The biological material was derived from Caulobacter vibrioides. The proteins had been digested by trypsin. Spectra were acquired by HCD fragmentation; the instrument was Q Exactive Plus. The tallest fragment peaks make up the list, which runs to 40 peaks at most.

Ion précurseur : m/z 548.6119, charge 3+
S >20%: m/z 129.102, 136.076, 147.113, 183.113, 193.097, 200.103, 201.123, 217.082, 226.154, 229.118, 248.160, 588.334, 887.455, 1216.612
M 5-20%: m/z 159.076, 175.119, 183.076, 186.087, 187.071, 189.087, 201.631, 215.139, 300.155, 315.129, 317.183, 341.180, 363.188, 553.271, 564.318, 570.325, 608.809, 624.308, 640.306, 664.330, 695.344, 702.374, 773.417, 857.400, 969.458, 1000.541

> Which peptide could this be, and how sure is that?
{"LDAQSEINANPKDTK": "99%"}

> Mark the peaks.
y1 = 147.113, y2 = 248.160, y3 = 363.188, y5 = 588.334, y6 = 702.374, y7 = 773.417, y8 = 887.455, y9 = 1000.541, y11 = 1216.612, y11++ = 608.809, b2 = 229.118, b3 = 300.155, y1-H2O = 129.102, y5-H2O = 570.325, y12-NH3++ = 664.330, a2 = 201.123, internal-DA-CO = 159.076, internal-NA = 186.087, internal-DA = 187.071, internal-SE-CO = 189.087, internal-AQ = 200.103, internal-SE = 217.082, internal-PK = 226.154, internal-DAQ = 315.129, internal-PKD = 341.180

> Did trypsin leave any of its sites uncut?
The enzyme failed to cut after K12, giving a count of 1.

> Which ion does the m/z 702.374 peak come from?
The annotation at m/z 702.374 is y6, which stands for the last 6 residues (NPKDTK), charge 1+.